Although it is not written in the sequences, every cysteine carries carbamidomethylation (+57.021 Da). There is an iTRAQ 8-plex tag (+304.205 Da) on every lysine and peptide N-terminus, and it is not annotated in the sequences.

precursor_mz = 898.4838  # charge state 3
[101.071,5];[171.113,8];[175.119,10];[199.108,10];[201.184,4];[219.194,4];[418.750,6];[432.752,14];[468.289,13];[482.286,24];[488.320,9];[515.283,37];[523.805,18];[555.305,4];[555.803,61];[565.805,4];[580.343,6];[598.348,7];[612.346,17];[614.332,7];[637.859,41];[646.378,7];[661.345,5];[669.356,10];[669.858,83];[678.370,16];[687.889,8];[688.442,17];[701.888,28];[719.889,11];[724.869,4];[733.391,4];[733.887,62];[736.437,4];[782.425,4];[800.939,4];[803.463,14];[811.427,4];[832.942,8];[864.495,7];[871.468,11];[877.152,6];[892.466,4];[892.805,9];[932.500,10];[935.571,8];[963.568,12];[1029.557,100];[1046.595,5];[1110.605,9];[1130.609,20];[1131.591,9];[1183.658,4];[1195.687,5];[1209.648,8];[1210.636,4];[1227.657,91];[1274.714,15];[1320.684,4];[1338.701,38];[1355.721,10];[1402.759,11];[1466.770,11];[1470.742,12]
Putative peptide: RFQQVM(+15.99)IDQPTPEDTVSILR
Certainty: 99%
Mods: oxidation on M6 | Explained intensity: 79% | Cleavages seen: 14 of 19 | Source protein: Clp R domain-containing protein (PTTT1_LOCUS43589, A0A8J9SDY3) | Residues the ladder does not order: R1-Q3, T15-V16, S17-L19
Peak labels:
[101.071,5] "immonium Q";[171.113,8] "int. PT-CO";[175.119,10] "y1";[199.108,10] "int. PT";[201.184,4] "?";[219.194,4] "?";[418.750,6] "?";[432.752,14] "b4 2+";[468.289,13] "?";[482.286,24] "b5 2+";[488.320,9] "y4";[515.283,37] "y9 2+";[523.805,18] "?";[555.305,4] "?";[555.803,61] "b6 2+";[565.805,4] "y10 2+";[580.343,6] "?";[598.348,7] "?";[612.346,17] "b7 2+";[614.332,7] "y11 2+";[637.859,41] "?";[646.378,7] "?";[661.345,5] "b8-NH3 2+";[669.356,10] "y12-H2O 2+";[669.858,83] "b8 2+";[678.370,16] "y12 2+";[687.889,8] "?";[688.442,17] "y6";[701.888,28] "?";[719.889,11] "?";[724.869,4] "?";[733.391,4] "?";[733.887,62] "b9 2+";[736.437,4] "b3";[782.425,4] "b10 2+";[800.939,4] "?";[803.463,14] "y7";[811.427,4] "?";[832.942,8] "b11 2+";[864.495,7] "b4";[871.468,11] "?";[877.152,6] "precursor-CH4SO 3+";[892.466,4] "precursor-H2O 3+";[892.805,9] "precursor-NH3 3+";[932.500,10] "y8";[935.571,8] "a5";[963.568,12] "b5";[1029.557,100] "y9";[1046.595,5] "?";[1110.605,9] "b6";[1130.609,20] "y10";[1131.591,9] "?";[1183.658,4] "?";[1195.687,5] "?";[1209.648,8] "y11-H2O";[1210.636,4] "y11-NH3";[1227.657,91] "y11";[1274.714,15] "b8-CH4SO";[1320.684,4] "b8-H2O";[1338.701,38] "b8";[1355.721,10] "y12";[1402.759,11] "?";[1466.770,11] "b9";[1470.742,12] "y13"

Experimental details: The sample analysed here came from Phaeodactylum tricornutum. Sample conditions: material: cells. The proteins underwent trypsin digestion. Measured on LTQ Orbitrap Velos.